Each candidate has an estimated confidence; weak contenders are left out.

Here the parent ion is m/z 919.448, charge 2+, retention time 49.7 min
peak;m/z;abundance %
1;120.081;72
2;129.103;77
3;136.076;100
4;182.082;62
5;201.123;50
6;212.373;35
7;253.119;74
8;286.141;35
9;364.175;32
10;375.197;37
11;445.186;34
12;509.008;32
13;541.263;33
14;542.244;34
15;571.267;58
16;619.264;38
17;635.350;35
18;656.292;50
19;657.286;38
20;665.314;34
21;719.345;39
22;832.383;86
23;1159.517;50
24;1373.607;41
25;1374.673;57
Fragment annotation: y1 at 182.08, y2 at 253.12, b3 at 286.14, b6 at 619.26, b8 at 832.38, b11 at 1159.52, b13 at 1373.61, a2 at 201.12, internal PTEVD at 542.24, imm F at 120.08, imm Y at 136.08
Rank 1: DLGFDAVNPTEVDLVAY (prob. 0.90)
Calculated monoisotopic mass: 1836.8782 Da
Cleavages seen: 7 of 16
Protein: L-threonine 3-dehydrogenase (Celly_0408, F0RIB7)
Location: 202-218
Order not fixed by the main ion series: D1-G3, F4-A6, V7-N8, P9-E11, V12-D13, L14-V15

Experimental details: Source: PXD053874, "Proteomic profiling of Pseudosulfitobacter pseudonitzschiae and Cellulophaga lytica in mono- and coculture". Species listed for the study: Cellulophaga lytica and Pseudosulfitobacter pseudonitzschiae. Experimental condition: material: cells from agar colonies; medium: RMAR agar (1.2% agar). Digestion protease: trypsin. Which instrument and fragmentation? Orbitrap Exploris 480 and HCD.